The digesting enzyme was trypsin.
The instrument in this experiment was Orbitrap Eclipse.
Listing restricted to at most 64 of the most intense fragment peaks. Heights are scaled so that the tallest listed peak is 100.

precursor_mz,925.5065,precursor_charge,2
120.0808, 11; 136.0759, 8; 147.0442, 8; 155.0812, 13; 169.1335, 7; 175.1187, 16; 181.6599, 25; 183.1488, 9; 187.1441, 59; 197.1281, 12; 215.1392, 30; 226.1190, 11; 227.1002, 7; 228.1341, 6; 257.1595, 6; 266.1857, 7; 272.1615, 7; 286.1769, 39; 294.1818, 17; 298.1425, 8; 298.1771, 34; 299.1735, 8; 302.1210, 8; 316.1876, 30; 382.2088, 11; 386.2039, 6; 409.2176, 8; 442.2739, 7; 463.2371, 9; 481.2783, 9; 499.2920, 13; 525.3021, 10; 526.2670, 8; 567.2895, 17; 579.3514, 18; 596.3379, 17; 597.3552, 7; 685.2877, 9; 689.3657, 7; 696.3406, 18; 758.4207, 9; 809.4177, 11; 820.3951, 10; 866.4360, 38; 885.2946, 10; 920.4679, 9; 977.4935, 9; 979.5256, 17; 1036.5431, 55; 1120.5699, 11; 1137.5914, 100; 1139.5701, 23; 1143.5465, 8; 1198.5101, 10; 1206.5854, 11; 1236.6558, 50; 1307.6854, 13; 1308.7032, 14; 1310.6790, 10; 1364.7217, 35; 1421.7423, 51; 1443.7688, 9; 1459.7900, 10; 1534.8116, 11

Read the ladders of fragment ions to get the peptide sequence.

Taking the precursor at m/z 925.5065 with its charge of 2+, we get a neutral mass of 1848.998 Da.

The y ladder begins at 19.018 (water plus a proton) and is read from the C-terminus:
y1 175.1187: +156.1009 = R
y3 409.2176: +234.0989 = tentatively A + Y, or F + S, or H + P, order unknown
y5 567.2895: +158.0719 = tentatively A + S, or G + T, order unknown
y6 696.3406: +129.0511 = E
y7 809.4177: +113.0771 = L/I
y8 866.4360: +57.0183 = G
y9 979.5256: +113.0896 = L/I
y10 1036.5431: +57.0175 = G
y11 1137.5914: +101.0483 = T
y12 1236.6558: +99.0644 = V
y13 1307.6854: +71.0296 = A
y14 1364.7217: +57.0363 = G
y15 1421.7423: +57.0206 = G
y16 1534.8116: +113.0693 = L/I
From the final y ion to the whole peptide (MH+): 315.19 = residues left unassigned

The b series is read from the N-terminus and starts from a proton (1.007):
b2 215.1392: +214.1319 = tentatively L/I + T, order unknown
b3 316.1876: +101.0484 = T

Sequence with mass gaps: [214.1319]TLGGAVTGLGLE[158.0719][234.0989]R. L is written for L/I.

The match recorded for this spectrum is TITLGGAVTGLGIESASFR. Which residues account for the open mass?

TI weighs 214.132, for the gap of 214.1319.
SA weighs 158.069, for the gap of 158.0719.
SF weighs 234.100, for the gap of 234.0989.
Total: 1848.995 Da calculated, 1848.998 Da from the precursor.

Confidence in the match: near certain, 99%
Peaks accounted for:
| m/z | ion |
|---|---|
| 1137.5914 | y11 |
| 187.1441 | a2 |
| 1036.5431 | y10 |
| 1421.7423 | y15 |
| 1236.6558 | y12 |
| 866.4360 | y8 |
| 1364.7217 | y14 |
| 298.1771 | b3-H2O |
| 316.1876 | b3 |
| 215.1392 | b2 |
| 696.3406 | y6 |
| 567.2895 | y5 |
| 596.3379 | b7-H2O |
| 979.5256 | y9 |
| 175.1187 | y1 |
| 1307.6854 | y13 |
| 197.1281 | b2-H2O |
| 1120.5699 | y11-NH3 |
| 120.0808 | Imm-F |
| 809.4177 | y7 |
| 1534.8116 | y16 |
| 525.3021 | b6-H2O |
| 463.2371 | y4-NH3 |
| 409.2176 | y3 |
| 299.1735 | internal LGGA |
| 272.1615 | internal TLG |
| 228.1341 | internal LGG |